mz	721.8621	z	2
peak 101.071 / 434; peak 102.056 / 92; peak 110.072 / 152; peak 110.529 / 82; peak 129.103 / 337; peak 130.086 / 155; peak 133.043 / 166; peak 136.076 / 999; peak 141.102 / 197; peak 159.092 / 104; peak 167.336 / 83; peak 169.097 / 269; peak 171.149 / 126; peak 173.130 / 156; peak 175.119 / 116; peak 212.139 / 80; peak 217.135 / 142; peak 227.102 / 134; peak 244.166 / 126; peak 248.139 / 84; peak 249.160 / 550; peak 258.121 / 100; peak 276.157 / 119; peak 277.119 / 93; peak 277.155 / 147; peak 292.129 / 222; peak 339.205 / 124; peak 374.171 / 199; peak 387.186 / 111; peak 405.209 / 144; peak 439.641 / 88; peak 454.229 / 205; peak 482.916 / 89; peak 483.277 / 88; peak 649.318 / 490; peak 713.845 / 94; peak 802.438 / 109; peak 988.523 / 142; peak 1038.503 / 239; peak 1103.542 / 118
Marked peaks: 101.07 (Imm-Q), 102.06 (Imm-E), 129.10 (y1-H2O), 130.09 (y1-NH3), 136.08 (Imm-Y), 249.16 (a2), 276.16 (y2), 277.16 (b2), 374.17 (int. EPF), 387.19 (y3-H2O), 405.21 (b3), 649.32 (y5), 1038.50 (y8)
Top candidate: LYQFIEPFEEK
Probability correct: 55%
Alternative assignments: something unlisted (45%)
Neutral mass: 1441.710 Da

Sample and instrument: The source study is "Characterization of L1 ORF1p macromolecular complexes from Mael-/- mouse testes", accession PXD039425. Species: Mus musculus. Sample details: strain: C57BL/6; material: testis extract; genotype: Mael knockout; time: 3 months of age; treatment: anti-ORF1p immunoprecipitation; rnase treatment: none. Digestion protease: trypsin. The measurements used Q Exactive as the mass spectrometer and HCD for fragmentation.